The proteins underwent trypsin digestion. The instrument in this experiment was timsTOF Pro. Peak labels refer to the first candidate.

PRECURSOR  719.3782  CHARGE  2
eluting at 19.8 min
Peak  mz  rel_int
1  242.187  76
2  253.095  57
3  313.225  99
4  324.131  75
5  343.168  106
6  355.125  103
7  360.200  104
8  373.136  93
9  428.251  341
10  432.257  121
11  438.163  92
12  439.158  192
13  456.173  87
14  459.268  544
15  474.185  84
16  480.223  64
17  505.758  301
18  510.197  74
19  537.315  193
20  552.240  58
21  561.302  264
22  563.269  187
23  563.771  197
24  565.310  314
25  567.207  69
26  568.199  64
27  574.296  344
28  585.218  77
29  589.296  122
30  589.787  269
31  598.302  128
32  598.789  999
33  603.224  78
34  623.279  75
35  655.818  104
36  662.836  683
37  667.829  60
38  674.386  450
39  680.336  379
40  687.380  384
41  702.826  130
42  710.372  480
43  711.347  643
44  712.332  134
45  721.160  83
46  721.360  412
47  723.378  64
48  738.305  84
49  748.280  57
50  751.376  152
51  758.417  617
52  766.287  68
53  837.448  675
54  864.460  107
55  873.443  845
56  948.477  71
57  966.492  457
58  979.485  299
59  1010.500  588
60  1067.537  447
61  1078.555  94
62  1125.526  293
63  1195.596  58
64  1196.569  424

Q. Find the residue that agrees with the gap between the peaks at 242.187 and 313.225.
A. A gap of 71.038 fits alanine (A), residue mass 71.037.

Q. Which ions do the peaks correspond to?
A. b2 = 242.187 | int. DH = 253.095 | b3 = 313.225 | int. ADH = 324.131 | y3 = 360.200 | b4 = 428.251 | int. ADHD = 439.158 | y4 = 459.268 | y9++ = 505.758 | a5 = 537.315 | y10++ = 563.269 | y10++ M+1 = 563.771 | b5 = 565.310 | y5 = 574.296 | y11-H2O++ = 589.787 | y11++ = 598.789 | y12++ = 662.836 | b6 = 680.336 | y6 = 687.380 | parent-H2O++ = 710.372 | a7 = 723.378 | b7 = 751.376 | y7 = 758.417 | b8 = 864.460 | y8 = 873.443 | b9 = 979.485 | y9 = 1010.500 | b10 = 1078.555 | y10 = 1125.526 | y11 = 1196.569

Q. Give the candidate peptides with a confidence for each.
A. LKADHDALDVANR 99%
Probable co-eluting peptide: EDQTEYLEEKR (2+, m/z 720.34): b3 = 373.136 | y3 = 432.257 | b4 = 474.185 | y4 = 561.302 | b5 = 603.224 | y5 = 674.386 | b6 = 766.287 | y6 = 837.448 | y7 = 966.492 | y8 = 1067.537 | y9 = 1195.596